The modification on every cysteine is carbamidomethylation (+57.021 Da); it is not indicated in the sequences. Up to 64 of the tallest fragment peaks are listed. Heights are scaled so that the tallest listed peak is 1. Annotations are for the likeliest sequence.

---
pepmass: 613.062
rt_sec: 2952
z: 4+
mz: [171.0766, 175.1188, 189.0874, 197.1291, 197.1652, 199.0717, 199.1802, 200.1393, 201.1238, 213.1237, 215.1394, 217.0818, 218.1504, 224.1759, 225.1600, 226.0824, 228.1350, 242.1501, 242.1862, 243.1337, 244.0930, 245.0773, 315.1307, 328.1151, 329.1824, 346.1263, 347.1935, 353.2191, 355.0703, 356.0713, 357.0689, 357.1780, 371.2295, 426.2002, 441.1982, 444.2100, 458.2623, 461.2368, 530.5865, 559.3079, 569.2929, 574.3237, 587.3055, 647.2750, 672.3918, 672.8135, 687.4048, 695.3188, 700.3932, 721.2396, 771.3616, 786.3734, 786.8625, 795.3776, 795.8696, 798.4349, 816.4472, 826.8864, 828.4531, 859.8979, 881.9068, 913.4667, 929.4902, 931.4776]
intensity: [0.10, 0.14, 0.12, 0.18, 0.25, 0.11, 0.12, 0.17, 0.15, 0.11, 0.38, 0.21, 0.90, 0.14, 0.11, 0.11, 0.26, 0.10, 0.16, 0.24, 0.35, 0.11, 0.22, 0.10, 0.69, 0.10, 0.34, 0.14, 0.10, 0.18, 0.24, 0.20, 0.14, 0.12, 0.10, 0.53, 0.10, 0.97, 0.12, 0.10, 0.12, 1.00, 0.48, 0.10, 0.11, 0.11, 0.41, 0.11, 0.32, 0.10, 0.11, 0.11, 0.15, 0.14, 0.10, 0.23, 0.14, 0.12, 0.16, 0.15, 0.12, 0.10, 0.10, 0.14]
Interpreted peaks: nothing assigned
Assignment: none found

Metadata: The sample: material: dried whole insect powder. Cleavage enzyme: trypsin. Measurements were performed with Q Exactive HF as the instrument.